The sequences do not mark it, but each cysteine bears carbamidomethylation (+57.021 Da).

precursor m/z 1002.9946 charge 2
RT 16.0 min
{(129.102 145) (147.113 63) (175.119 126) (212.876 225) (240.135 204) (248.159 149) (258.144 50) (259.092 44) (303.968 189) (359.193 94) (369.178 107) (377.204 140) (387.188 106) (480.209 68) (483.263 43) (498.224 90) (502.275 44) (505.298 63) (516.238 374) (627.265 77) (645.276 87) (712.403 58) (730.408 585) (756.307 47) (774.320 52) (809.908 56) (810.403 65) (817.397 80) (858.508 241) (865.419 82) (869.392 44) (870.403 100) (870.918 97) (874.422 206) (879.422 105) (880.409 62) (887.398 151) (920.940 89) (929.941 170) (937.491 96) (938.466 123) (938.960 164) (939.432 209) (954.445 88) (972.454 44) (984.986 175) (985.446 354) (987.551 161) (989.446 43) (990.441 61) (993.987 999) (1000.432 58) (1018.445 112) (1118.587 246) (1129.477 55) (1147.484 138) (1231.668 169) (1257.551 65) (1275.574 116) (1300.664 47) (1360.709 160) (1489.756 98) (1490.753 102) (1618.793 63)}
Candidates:
  EKEEEELMEKPQKETK [secure, 99%]
Modifications: none | Calculated monoisotopic mass: 2003.9721 Da | Precursor error: +1.3 ppm | Explained intensity: 78% | Protein: Protein Red (IK, Q13123) | Position in protein: 182-197
Labelled peaks: y(1) at 147.113; y(2) at 248.159; y(3) at 377.204; y(4) at 505.298; y(6) at 730.408; y(7) at 858.508; y(8) at 987.551; y(9) at 1118.587; y(10) at 1231.668; y(11) at 1360.709; y(12) at 1489.756; y(13) at 1618.793; y(13)^2 at 809.908; y(14)^2 at 874.422; y(15)^2 at 938.466; b(2) at 258.144; b(3) at 387.188; b(4) at 516.238; b(5) at 645.276; b(6) at 774.320; b(7) at 887.398; b(8) at 1018.445; b(9) at 1147.484; b(10) at 1275.574; b(14)^2 at 879.422; b(15)^2 at 929.941; y(1)-H2O at 129.102; y(6)-H2O at 712.403; y(14)-H2O^2 at 865.419; b(2)-H2O at 240.135; b(3)-H2O at 369.178; b(4)-H2O at 498.224; b(5)-H2O at 627.265; b(6)-H2O at 756.307; b(7)-H2O at 869.392; b(8)-H2O at 1000.432; b(9)-H2O at 1129.477; b(10)-H2O at 1257.551; b(14)-H2O^2 at 870.403; b(14)-NH3^2 at 870.918; b(15)-H2O^2 at 920.940; a(3) at 359.193; a(8) at 990.441; p-H2O^2 at 993.987; int. EE at 259.092; y(13)^2 isotope at 810.403; y(15)^2 isotope at 938.960; y(12) isotope at 1490.753

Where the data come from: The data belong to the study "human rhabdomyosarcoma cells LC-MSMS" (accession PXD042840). Sample species: Homo sapiens. The sample: run type: blank. Enzymatic digestion was performed using trypsin. Instrument used: Q Exactive HF. Fragmentation used: HCD.